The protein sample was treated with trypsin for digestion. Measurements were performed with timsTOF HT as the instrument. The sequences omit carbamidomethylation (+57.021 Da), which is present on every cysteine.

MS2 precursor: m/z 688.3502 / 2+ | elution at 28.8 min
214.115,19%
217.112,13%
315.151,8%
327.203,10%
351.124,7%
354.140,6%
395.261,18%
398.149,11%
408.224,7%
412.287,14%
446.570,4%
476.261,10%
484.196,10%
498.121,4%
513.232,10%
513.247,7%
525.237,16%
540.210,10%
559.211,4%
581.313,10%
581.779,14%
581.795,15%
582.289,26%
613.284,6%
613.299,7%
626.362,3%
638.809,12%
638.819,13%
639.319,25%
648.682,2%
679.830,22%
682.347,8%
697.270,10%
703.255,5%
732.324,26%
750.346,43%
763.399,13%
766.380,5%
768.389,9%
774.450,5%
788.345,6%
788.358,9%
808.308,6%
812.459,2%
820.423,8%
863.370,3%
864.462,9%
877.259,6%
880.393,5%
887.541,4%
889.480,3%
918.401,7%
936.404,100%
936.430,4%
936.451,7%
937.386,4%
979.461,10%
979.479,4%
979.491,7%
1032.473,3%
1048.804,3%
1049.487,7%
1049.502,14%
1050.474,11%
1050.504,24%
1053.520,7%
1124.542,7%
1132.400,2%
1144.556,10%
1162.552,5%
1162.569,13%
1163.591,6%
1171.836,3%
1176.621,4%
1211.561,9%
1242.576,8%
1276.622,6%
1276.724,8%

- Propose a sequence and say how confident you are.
  VNLIGEHTDYSK
Match probability: 0.99
Lower-ranked matches: nothing close

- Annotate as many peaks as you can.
  214.115 is b2, 327.203 is b3, 354.140 is int(HTD), 581.795 is y10(2+), 613.284 is y5, 626.362 is b6, 638.809 is y11(2+), 679.830 is p-NH3(2+), 732.324 is y6-H2O, 750.346 is y6, 763.399 is b7, 864.462 is b8, 918.401 is y8-H2O, 936.404 is y8, 979.479 is b9, 1032.473 is y9-NH3, 1049.487 is y9, 1124.542 is b10-H2O, 1144.556 is y10-H2O, 1162.569 is y10, 1211.561 is b11-H2O, 1276.622 is y11

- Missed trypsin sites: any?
  None were missed.

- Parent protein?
  Galactokinase (galK, A0ABY6HQW0), residues 29 to 40.

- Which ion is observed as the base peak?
  mz=936.404; ion=y8; description=the last 8 residues (GEHTDYSK), charge 1+